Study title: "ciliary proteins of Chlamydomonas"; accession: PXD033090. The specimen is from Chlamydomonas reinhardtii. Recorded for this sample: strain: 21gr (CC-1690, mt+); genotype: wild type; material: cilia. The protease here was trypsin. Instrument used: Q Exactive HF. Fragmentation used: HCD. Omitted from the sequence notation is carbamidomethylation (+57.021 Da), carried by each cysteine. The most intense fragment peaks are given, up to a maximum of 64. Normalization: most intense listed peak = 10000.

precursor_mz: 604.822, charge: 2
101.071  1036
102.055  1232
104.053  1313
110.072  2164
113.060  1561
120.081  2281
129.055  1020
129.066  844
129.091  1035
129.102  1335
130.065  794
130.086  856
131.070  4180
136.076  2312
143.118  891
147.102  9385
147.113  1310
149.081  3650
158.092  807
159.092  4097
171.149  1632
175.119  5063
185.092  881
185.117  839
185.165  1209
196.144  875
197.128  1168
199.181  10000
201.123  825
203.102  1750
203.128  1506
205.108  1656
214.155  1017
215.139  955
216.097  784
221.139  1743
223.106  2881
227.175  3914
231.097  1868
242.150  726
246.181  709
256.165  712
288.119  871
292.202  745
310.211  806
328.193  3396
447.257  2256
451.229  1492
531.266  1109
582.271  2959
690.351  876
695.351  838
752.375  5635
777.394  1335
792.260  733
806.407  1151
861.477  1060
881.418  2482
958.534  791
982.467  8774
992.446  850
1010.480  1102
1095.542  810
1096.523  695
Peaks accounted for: 175.119 y(1)+ | 451.229 y(3)+ | 582.271 y(4)+ | 695.351 y(5)+ | 752.375 y(6)+ | 881.418 y(7)+ | 982.467 y(8)+ | 1095.542 y(9)+ | 227.175 b(2)+ | 158.092 y(1)-NH3+ | 310.211 b(3)-H2O+ | 199.181 a(2)+ | 288.119 internal-TEG | 102.055 imm(E) | 104.053 imm(M) | 120.081 imm(F)
Ranking:
#1 LLTEGIMFER - firm, 99%
Modifications: none; Calculated monoisotopic mass: 1207.6271 Da; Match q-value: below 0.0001; Protein match: Uncharacterized protein (CHLRE_01g025400v5, A0A2K3E6E5); Taxon: Chlamydomonas reinhardtii; Precursor neutral mass: 1207.629 Da